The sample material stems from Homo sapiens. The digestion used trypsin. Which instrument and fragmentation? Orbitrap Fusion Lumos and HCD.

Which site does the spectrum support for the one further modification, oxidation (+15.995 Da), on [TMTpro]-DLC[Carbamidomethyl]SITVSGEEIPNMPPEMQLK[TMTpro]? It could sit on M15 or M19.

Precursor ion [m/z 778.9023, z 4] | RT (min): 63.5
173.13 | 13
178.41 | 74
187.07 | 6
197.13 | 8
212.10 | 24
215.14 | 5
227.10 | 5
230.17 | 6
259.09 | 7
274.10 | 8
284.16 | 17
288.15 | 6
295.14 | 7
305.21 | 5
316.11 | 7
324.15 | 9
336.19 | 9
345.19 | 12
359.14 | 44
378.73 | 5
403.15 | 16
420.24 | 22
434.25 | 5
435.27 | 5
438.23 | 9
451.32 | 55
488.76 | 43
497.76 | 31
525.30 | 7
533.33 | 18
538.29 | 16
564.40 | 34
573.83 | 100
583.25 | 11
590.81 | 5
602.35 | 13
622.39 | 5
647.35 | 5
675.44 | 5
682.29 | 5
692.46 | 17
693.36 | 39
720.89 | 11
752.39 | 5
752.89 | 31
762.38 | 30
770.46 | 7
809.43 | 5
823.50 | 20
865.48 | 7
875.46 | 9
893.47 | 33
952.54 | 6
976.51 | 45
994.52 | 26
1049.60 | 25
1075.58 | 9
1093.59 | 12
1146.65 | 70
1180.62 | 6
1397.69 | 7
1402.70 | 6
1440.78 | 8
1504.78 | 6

The modified site is M15, giving [TMTpro]-DLC[Carbamidomethyl]SITVSGEEIPNM[Oxidation]PPEMQLK[TMTpro]. On the basis of y7^2 at 573.83, y6 at 1049.60 and y7 at 1146.65, the site that fits is M15, not M19.

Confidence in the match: 99%
Assigned peaks: 187.07 (int. GE), 197.13 (int. IT-H2O), 212.10 (int. PN), 215.14 (int. IT), 227.10 (int. PE), 259.09 (int. EE), 274.10 (int. SGE), 288.15 (int. TVS), 305.21 (intact tag), 316.11 (int. GEE), 324.15 (int. PPE), 359.14 (int. PNM[Oxidation]), 403.15 (int. SGEE), 420.24 (b1), 451.32 (y1), 525.30 (y6^2), 533.33 (b2), 564.40 (y2), 573.83 (y7^2), 583.25 (int. PPEMQ), 647.35 (y8^2), 675.44 (y3-NH3), 682.29 (int. PNM[Oxidation]PPE), 692.46 (y3), 693.36 (b3), 720.89 (y10-CH4SO^2), 752.89 (y10^2), 762.38 (b4-H2O), 809.43 (y11^2), 823.50 (y4), 865.48 (a5), 875.46 (b5-H2O), 893.47 (b5), 952.54 (y5), 976.51 (b6-H2O), 994.52 (b6), 1049.60 (y6), 1075.58 (b7-H2O), 1093.59 (b7), 1146.65 (y7), 1180.62 (b8), 1440.78 (y10-CH4SO), 1504.78 (y10)